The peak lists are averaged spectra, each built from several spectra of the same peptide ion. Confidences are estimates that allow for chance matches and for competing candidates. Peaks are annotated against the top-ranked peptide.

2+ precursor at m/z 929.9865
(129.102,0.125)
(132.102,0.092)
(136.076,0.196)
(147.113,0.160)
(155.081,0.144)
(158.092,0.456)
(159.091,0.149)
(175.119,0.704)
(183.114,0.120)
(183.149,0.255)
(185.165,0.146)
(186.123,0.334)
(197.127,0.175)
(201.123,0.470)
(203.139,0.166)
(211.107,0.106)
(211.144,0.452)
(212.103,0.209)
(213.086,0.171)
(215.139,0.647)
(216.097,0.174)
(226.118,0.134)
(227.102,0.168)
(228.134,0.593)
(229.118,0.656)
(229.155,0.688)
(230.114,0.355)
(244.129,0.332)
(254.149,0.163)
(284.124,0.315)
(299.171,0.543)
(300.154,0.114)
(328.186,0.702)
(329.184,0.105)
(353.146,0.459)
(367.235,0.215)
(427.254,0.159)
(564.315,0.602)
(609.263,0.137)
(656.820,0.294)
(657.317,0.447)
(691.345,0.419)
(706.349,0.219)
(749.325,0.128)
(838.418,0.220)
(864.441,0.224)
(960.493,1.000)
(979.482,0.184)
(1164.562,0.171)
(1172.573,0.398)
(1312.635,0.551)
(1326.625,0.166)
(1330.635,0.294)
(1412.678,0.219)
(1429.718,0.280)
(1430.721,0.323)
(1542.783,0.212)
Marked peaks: 132.10 [y1], 155.08 [int(PG)], 201.12 [a2], 203.14 [y2], 211.11 [b2-H2O], 212.10 [int(NP)], 213.09 [int(PD)], 226.12 [int(PGA)], 228.13 [int(LN)], 229.12 [b2], 299.17 [y3-H2O], 300.15 [y3-NH3], 328.19 [b3], 329.18 [b3+i], 427.25 [b4], 564.32 [b5], 656.82 [b14-H2O^2], 657.32 [b14-NH3^2], 706.35 [b15-H2O^2], 864.44 [b18^2], 960.49 [b10], 1172.57 [b12], 1312.64 [b14-H2O], 1330.64 [b14], 1412.68 [b15-NH3], 1429.72 [b15], 1430.72 [b15+i], 1542.78 [b16]
Peptide matches:
  DLVVHPGAGNPDGTVLNAL, 99%
Explained intensity: 53%; Protein match: Ribosomal large subunit pseudouridine synthase D (rluD, P33643); Protein's organism: Escherichia coli; Order not fixed by the main ion series: D1-L2, P6-N10, P11-D12, G13-T14

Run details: This sample is of Escherichia coli origin. Spectra were acquired by HCD fragmentation.